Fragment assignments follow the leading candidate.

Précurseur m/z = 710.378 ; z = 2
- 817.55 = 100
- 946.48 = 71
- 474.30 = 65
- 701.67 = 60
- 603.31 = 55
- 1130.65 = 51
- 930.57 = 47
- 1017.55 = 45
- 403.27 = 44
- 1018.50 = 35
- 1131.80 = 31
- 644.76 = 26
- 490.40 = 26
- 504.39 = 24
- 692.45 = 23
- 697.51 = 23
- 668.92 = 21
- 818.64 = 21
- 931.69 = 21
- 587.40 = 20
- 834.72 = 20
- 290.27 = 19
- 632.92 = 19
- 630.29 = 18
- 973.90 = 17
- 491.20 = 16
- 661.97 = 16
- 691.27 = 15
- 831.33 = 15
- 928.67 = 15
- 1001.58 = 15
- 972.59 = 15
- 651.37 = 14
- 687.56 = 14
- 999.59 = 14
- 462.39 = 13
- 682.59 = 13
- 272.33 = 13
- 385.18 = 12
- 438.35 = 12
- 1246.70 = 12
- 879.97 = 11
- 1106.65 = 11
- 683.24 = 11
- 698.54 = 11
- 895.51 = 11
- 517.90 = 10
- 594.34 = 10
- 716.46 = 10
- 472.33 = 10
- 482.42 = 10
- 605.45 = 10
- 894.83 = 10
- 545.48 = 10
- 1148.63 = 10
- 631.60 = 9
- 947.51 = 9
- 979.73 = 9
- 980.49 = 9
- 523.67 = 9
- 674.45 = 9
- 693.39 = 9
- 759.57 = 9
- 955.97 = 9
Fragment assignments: 290.27 = y2, 403.27 = y3, 474.30 = y4, 587.40 = y5, 716.46 = y6, 817.55 = y7, 930.57 = y8, 1001.58 = y9, 1148.63 = y10, 490.40 = b5, 603.31 = b6, 946.48 = b9, 1017.55 = b10, 1130.65 = b11, 1246.70 = y11-NH3, 472.33 = b5-H2O, 999.59 = b10-H2O, 701.67 = p-H2O^2, 818.64 = y7 isotope, 931.69 = y8 isotope, 947.51 = b9 isotope, 1018.50 = b10 isotope, 1131.80 = b11 isotope
Candidate: GVDFAITELALDR
How sure: 80%
Close rivals: GVDFAITELAIDR - 20%
These differ only by I and L, which have the same mass.
Neutral mass: 1418.741 Da

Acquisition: The study's record names Bathymodiolus thermophilus and Bathymodiolus azoricus. Conditions of this sample: material: gill tissue. Proteins were cut into peptides with trypsin. The fragment scans are low resolution (about ±0.5 m/z).